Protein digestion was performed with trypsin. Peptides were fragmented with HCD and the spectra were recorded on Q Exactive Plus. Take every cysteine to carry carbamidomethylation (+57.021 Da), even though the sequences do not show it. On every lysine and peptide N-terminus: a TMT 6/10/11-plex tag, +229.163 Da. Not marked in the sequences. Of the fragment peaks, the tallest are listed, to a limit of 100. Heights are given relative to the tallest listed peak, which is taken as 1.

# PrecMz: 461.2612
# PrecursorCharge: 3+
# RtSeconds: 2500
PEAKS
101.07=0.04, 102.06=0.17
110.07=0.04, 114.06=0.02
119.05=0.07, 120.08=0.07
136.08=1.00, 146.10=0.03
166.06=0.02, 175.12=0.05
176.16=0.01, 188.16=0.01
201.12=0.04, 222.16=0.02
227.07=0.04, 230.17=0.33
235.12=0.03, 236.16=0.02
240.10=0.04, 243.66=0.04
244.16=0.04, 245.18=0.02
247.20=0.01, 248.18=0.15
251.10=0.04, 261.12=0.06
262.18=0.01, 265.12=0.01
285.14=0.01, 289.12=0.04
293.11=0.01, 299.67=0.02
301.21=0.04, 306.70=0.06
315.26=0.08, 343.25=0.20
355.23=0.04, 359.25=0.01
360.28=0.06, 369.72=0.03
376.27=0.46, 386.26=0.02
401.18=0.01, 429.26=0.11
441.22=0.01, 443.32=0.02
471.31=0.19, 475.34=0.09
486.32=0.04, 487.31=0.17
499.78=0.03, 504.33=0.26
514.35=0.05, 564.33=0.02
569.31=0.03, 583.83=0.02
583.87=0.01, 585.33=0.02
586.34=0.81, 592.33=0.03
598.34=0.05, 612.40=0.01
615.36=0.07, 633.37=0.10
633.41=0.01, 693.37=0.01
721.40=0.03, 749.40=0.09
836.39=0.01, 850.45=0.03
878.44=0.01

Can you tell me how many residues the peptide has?
7 amino acid residues.

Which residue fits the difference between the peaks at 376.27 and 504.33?
Gap: 128.06 | Match: glutamine (Q) | Residue mass: 128.06

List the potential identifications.
LQDYEQK (almost certain)

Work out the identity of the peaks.
- 376.27: y1
- 504.33: y2
- 633.37: y3
- 343.25: b1
- 471.31: b2
- 586.34: b3
- 749.40: b4
- 878.44: b5
- 359.25: y1-NH3
- 486.32: y2-H2O
- 487.31: y2-NH3
- 244.16: y2-NH3++
- 615.36: y3-H2O
- 569.31: b3-NH3
- 315.26: a1
- 443.32: a2
- 721.40: a4
- 850.45: a5
- 265.12: internal YE-CO
- 293.11: internal YE
- 101.07: Imm-Q
- 102.06: Imm-E
- 136.08: Imm-Y
- 230.17: intact tag

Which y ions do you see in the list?
y1, y2 and y3.

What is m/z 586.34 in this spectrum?
m/z: 586.34 | Ion: b3 | Description: the first 3 residues (LQD), charge 1+

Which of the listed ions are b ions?
b1, b2, b3, b4 and b5.

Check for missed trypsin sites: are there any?
Zero missed sites.